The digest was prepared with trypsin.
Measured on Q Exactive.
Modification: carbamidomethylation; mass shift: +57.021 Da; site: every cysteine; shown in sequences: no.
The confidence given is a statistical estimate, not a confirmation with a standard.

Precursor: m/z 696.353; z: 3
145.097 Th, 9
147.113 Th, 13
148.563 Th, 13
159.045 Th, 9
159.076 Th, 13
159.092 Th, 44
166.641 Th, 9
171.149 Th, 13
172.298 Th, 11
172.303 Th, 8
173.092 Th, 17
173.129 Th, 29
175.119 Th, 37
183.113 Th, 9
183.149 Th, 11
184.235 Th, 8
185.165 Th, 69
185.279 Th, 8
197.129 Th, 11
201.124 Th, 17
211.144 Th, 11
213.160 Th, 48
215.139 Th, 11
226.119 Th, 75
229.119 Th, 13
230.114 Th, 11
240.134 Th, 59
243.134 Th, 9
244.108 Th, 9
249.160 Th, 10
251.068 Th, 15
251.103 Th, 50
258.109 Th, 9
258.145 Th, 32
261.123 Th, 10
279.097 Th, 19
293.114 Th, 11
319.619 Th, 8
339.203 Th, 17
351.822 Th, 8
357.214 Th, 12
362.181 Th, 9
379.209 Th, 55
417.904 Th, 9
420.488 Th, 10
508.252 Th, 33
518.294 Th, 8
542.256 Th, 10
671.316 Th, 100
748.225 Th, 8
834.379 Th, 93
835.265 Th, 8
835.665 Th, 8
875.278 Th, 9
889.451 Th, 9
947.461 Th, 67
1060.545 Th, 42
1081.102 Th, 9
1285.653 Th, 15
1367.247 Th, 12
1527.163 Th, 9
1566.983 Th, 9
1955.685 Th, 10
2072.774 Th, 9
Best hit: ASVVEQTSPQILYYEGFR (firm, 99%)
Elemental formula: C95H143N23O30
Theoretical neutral mass: 2086.0371 Da
Matched intensity: 53%
Backbone bonds with an ion: 11 of 17
Explained peaks: 159.076 is b2, 175.119 is y1, 201.124 is internal-VE-CO, 226.119 is internal-PQ, 229.119 is internal-VE, 230.114 is internal-QT, 240.134 is b3-H2O, 258.109 is internal-EQ, 258.145 is b3, 293.114 is internal-YE, 339.203 is b4-H2O, 357.214 is b4, 362.181 is y3-NH3, 379.209 is y3, 508.252 is y4, 671.316 is y5, 834.379 is y6, 947.461 is y7, 1060.545 is y8, 1285.653 is y10